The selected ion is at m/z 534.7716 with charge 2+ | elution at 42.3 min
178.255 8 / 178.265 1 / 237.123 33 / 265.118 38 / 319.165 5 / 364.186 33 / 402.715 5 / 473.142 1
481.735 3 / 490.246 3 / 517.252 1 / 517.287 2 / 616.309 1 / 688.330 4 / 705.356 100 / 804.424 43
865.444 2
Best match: TYVPKEFNA, probability 99%
Formula: C50H73N11O15
Precursor mass error: -0.1 ppm
Backbone bonds with an ion: 4 of 8
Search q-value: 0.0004
Taxon: Homo sapiens
Measured neutral mass: 1067.529 Da
Order taken from the database: T1-Y2, P4-F7
Annotated peaks:
178.255 8 [n/a] / 178.265 1 [n/a] / 237.123 33 [a2] / 265.118 38 [b2] / 319.165 5 [n/a] / 364.186 33 [b3] / 402.715 5 [y7 2+] / 473.142 1 [n/a]
481.735 3 [b8-NH3 2+] / 490.246 3 [b8 2+] / 517.252 1 [n/a] / 517.287 2 [n/a] / 616.309 1 [PKEFN internal] / 688.330 4 [y6-NH3] / 705.356 100 [y6] / 804.424 43 [y7]
865.444 2 [b7]

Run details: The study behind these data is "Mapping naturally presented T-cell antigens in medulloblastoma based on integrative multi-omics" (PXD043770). organism=Homo sapiens. Sample details: material: brain tumor tissue; clinical group: medulloblastoma; extract: HLA class I immunoprecipitation (W6/32). Protease: none. Run on Orbitrap Fusion Lumos, fragmented with CID.